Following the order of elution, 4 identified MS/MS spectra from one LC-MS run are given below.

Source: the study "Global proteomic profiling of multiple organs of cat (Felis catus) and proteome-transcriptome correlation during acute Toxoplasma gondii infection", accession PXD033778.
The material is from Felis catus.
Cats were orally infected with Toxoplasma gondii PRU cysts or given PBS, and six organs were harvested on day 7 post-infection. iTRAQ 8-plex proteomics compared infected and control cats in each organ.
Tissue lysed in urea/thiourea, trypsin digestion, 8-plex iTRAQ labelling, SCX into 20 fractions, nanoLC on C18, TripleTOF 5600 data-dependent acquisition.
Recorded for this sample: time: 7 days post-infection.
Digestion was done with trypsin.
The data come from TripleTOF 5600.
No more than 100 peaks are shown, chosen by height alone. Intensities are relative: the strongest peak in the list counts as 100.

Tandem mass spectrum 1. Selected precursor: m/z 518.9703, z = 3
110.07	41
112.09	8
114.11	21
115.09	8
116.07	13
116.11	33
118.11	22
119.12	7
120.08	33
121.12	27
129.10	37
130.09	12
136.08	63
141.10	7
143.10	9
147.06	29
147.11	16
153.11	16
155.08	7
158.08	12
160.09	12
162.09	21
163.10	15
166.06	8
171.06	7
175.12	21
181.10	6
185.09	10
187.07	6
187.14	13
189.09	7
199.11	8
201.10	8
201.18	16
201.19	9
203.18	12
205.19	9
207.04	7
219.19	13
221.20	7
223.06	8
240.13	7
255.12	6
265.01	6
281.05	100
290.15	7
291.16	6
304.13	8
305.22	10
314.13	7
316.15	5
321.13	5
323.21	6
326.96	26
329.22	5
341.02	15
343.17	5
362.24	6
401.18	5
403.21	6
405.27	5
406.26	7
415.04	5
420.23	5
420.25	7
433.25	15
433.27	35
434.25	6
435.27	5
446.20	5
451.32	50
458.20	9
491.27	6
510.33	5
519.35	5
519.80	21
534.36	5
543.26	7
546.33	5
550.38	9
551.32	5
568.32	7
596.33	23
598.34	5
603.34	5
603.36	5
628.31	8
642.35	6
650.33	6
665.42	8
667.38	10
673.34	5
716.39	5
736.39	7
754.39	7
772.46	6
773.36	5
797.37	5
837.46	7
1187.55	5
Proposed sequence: [iTRAQ8plex]-QRTAEDVK[iTRAQ8plex] (prob. 90%)
Calculated mass: 1553.8987 Da | Mass error: -6.2 ppm | Bonds covered: 5 of 7
Peak annotations:
y1+ 451.32
y2+ 550.38
y3+ 665.42
y5++ 433.25
b1+ 433.27
a1+ 405.27
imm. R-NH3 112.09
reporter ion 114.11
reporter ion 116.11
reporter ion 118.11
reporter ion 119.12
reporter ion 121.12

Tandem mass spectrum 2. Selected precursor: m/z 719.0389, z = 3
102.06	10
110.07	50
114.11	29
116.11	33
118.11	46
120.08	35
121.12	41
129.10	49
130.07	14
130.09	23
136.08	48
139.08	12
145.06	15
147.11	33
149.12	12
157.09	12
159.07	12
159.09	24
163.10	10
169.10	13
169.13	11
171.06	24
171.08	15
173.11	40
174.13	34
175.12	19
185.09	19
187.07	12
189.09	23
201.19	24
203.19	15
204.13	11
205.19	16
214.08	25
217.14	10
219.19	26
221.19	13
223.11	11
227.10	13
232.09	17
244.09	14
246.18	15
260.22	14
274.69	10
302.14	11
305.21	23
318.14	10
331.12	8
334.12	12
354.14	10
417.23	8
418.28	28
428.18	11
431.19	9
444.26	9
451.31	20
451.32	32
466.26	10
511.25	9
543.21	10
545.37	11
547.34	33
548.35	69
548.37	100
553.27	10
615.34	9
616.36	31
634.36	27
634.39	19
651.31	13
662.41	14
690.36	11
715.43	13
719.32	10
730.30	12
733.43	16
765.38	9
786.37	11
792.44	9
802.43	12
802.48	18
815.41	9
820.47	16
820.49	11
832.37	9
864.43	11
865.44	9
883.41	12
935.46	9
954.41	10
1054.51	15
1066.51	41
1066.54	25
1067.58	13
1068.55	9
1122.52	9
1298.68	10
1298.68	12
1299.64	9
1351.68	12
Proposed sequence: [iTRAQ8plex]-LESVSMDPSNENPK[iTRAQ8plex] (prob. 99%)
Calculated mass: 2154.1088 Da | Mass error: -6.5 ppm | Bonds covered: 8 of 13
Peak annotations:
y1+ 451.32
y2+ 548.37
y2++ 274.69
y3+ 662.41
b2+ 547.34
b3+ 634.36
b4+ 733.43
b5+ 820.47
b7+ 1066.54
b3-H2O+ 616.36
b4-H2O+ 715.43
imm. E 102.06
reporter ion 114.11
reporter ion 116.11
reporter ion 118.11
reporter ion 121.12

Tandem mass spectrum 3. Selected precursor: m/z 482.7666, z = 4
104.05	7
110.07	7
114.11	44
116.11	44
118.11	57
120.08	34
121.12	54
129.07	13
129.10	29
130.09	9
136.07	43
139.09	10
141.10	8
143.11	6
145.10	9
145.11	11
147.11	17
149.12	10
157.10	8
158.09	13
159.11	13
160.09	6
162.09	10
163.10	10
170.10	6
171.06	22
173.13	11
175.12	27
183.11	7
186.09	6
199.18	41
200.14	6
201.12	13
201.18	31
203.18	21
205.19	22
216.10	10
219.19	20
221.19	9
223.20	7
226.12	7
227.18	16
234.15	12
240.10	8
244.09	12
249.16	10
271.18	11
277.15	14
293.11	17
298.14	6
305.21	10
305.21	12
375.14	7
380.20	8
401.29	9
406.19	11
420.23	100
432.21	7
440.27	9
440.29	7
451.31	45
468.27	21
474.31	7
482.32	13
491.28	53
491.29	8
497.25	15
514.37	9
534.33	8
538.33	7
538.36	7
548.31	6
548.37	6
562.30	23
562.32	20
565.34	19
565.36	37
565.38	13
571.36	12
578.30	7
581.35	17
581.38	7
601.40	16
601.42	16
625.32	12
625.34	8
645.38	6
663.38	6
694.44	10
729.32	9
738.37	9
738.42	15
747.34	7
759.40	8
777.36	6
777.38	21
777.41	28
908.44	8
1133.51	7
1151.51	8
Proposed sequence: [iTRAQ8plex]-DAATNMENIVNK[iTRAQ8plex] (prob. 90%)
Calculated mass: 1927.0294 Da | Mass error: +4.1 ppm | Bonds covered: 8 of 11
Peak annotations:
y1+ 451.31
y2+ 565.36
b1+ 420.23
b2+ 491.28
b3+ 562.32
b5+ 777.41
b6+ 908.44
b8+ 1151.51
b5-H2O+ 759.40
b8-H2O+ 1133.51
a3+ 534.33
imm. M 104.05
whole tag 305.21
reporter ion 114.11
reporter ion 116.11
reporter ion 118.11
reporter ion 121.12

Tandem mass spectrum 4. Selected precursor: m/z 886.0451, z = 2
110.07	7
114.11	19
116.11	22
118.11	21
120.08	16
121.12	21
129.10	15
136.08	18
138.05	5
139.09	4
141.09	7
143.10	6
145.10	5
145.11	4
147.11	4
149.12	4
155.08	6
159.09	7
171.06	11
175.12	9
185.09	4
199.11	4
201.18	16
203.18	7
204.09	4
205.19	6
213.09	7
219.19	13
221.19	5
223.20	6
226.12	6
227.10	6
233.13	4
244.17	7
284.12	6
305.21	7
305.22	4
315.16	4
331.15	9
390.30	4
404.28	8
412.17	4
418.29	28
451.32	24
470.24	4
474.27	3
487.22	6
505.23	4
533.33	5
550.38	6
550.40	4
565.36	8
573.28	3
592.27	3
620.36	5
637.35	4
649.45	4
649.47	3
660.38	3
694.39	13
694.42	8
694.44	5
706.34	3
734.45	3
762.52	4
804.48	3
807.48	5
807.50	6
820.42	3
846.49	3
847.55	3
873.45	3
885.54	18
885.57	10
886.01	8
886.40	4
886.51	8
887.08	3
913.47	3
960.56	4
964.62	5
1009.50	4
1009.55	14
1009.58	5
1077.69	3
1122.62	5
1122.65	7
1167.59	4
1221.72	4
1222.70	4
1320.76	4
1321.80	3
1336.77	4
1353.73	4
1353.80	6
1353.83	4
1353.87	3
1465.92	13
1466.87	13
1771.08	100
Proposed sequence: [iTRAQ8plex]-LFEISDIVVK[iTRAQ8plex] (prob. 99%)
Calculated mass: 1770.0752 Da | Mass error: +0.2 ppm | Bonds covered: 8 of 9
Peak annotations:
y1+ 451.32
y2+ 550.38
y3+ 649.45
y4+ 762.52
y7+ 1077.69
y9+ 1353.80
b1+ 418.29
b2+ 565.36
b3+ 694.42
b4+ 807.50
b6+ 1009.55
b7+ 1122.62
b8+ 1221.72
b9+ 1320.76
y9-NH3+ 1336.77
a1+ 390.30
precursor+ 1771.08
reporter ion 114.11
reporter ion 116.11
reporter ion 118.11
reporter ion 121.12